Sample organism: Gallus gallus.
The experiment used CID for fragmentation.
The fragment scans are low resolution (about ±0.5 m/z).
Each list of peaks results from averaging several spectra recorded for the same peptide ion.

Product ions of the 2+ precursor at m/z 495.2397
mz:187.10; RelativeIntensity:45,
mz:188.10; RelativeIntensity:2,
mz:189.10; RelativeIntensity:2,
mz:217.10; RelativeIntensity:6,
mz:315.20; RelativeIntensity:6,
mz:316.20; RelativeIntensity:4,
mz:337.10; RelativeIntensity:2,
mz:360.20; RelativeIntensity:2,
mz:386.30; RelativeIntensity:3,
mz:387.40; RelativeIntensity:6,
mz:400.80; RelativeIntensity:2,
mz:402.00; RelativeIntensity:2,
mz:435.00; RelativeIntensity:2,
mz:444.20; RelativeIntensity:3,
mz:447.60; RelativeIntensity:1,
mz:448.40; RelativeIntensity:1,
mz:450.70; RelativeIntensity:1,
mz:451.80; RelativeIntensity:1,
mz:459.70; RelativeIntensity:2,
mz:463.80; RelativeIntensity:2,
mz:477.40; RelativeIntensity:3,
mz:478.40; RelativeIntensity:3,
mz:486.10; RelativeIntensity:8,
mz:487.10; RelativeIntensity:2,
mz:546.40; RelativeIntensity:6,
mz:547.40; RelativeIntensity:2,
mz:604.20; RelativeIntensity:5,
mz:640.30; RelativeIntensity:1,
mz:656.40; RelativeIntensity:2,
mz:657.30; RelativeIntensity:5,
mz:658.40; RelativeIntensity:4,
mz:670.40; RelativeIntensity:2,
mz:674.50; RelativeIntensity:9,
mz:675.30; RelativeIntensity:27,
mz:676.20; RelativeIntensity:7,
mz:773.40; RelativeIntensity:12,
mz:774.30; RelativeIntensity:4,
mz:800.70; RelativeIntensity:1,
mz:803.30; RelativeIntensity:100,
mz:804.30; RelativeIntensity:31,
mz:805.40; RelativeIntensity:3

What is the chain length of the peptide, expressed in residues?
9 amino acid residues.

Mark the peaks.
y2 (187.10), y3 (315.20), y4 (386.30), y5 (546.40), y6 (674.50), y7 (773.40), y7^2+ (387.40), b2 (217.10), b3 (316.20), b4 (444.20), b5 (604.20), b6 (675.30), b7 (803.30), a2 (189.10), precursor-H2O^2+ (486.10), y5 isotope (547.40), b6 isotope (676.20), y7 isotope (774.30), b7 isotope (804.30)

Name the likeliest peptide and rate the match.
SEVQC[+57.0215]AKPA
ID confidence: very strong, 99%
Close rivals: none

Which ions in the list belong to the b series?
b2, b3, b4, b5, b6 and b7.

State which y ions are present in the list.
y2, y3, y4, y5, y6 and y7.

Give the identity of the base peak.
That's b7 at m/z 803.30, in other words the first 7 residues (SEVQCAK), charge 1+.

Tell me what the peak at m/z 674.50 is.
The peak at m/z 674.50 is assigned to y6, which represents the last 6 residues (QCAKPA), charge 1+.